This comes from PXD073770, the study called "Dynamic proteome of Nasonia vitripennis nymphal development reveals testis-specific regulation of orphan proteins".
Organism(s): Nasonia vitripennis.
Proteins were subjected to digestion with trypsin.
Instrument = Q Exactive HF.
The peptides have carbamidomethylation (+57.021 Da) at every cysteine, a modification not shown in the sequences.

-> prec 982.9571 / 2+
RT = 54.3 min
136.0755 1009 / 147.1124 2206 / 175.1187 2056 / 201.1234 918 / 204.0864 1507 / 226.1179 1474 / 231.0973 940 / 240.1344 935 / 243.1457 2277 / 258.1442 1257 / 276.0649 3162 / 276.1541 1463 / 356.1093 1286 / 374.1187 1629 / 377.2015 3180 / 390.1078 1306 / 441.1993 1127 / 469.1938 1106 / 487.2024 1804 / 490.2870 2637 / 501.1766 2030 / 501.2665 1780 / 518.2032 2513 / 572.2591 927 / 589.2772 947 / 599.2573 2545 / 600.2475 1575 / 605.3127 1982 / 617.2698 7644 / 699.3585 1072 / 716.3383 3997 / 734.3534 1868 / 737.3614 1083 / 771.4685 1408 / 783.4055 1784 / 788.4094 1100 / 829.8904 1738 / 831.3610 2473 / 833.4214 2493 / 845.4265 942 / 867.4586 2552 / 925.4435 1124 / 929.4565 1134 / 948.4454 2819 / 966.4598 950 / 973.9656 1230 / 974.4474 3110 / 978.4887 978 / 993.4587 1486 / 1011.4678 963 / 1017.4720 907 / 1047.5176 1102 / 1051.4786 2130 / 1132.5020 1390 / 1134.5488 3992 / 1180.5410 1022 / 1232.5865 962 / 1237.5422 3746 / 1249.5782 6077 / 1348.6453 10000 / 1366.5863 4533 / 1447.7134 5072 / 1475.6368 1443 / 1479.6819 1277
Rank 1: DCNKVVDSVDVEDITEK
Confidence: secure, 99%
PTMs: only the fixed ones | Elemental formula: C80H133N21O34S | Explained intensity: 66% | Backbone bonds with an ion: 16 of 16 | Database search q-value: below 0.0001 | Protein: CDGSH iron-sulfur domain-containing protein 2 homologue (100117145, A0A7M7LLU7) | Residues: 76-92 | Organism: Nasonia vitripennis | Residues the ladder does not order: none
Interpreted peaks:
y1: 147.1124
internal TE: 231.0973
internal NK: 243.1457
y2-H2O: 258.1442
b2: 276.0649
y2: 276.1541
y3: 377.2015
b3: 390.1078
y4: 490.2870
b4-NH3: 501.1766
b4: 518.2032
a5: 589.2772
b5-H2O: 599.2573
b5-NH3: 600.2475
y5: 605.3127
b5: 617.2698
b6: 716.3383
y6: 734.3534
y14^2: 788.4094
b7: 831.3610
y7: 833.4214
y15^2: 845.4265
y16^2: 925.4435
y8: 948.4454
p-H2O^2: 973.9656
p-NH3^2: 974.4474
b9: 1017.4720
y9: 1047.5176
b10: 1132.5020
y10: 1134.5488
y11: 1249.5782
y12: 1348.6453
y13: 1447.7134
b13: 1475.6368